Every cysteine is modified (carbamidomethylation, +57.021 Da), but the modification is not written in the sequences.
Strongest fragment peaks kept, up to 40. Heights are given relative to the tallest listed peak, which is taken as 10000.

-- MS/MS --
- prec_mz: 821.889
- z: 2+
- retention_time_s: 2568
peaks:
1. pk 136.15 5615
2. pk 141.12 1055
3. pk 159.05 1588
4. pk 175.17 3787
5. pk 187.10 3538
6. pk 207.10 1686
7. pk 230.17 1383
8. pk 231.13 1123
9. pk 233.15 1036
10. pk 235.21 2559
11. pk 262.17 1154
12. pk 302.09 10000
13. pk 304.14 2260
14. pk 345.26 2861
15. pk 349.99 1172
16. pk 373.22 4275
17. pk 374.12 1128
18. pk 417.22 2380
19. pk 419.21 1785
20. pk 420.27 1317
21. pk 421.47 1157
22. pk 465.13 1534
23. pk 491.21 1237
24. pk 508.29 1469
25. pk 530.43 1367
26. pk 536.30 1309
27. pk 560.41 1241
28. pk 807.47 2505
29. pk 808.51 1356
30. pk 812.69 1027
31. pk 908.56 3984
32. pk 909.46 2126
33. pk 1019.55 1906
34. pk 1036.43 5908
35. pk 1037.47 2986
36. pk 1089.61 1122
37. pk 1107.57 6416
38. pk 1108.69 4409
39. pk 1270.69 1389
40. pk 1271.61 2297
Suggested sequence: ADDAYAQTYNILER
Confidence: secure
Elemental formula: C71H107N19O26
Monoisotopic mass: 1641.7635 Da
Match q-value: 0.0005
Precursor neutral mass: 1641.763 Da
Stretches of unproven order: A1-D2, Y9-N10
Interpreted peaks:
y1	175.17
y2	304.14
y3	417.22
y4	530.43
y6	807.47
y7	908.56
y8	1036.43
y9	1107.57
y10	1270.69
b2	187.10
b3	302.09
b4	373.22
b5	536.30
y8-NH3	1019.55
y9-H2O	1089.61
a2	159.05
a4	345.26
a5	508.29
imm(Y)	136.15
b4 isotope	374.12
y6 isotope	808.51
y7 isotope	909.46
y8 isotope	1037.47
y9 isotope	1108.69

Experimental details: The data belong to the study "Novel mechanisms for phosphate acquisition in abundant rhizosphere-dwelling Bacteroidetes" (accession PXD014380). Sample: Flavobacterium sp. 316. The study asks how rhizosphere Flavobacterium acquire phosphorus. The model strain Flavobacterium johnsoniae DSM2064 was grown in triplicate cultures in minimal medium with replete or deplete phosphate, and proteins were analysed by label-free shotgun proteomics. Experimental condition: strain: DSM2064 (UW101); treatment: phosphate replete; dose: 1.4 mM KH2PO4; medium: Minimal A medium with glucose. The proteins had been digested by trypsin. The data come from Orbitrap Fusion ETD. Fragment masses are of low resolution, good to about 0.5 m/z.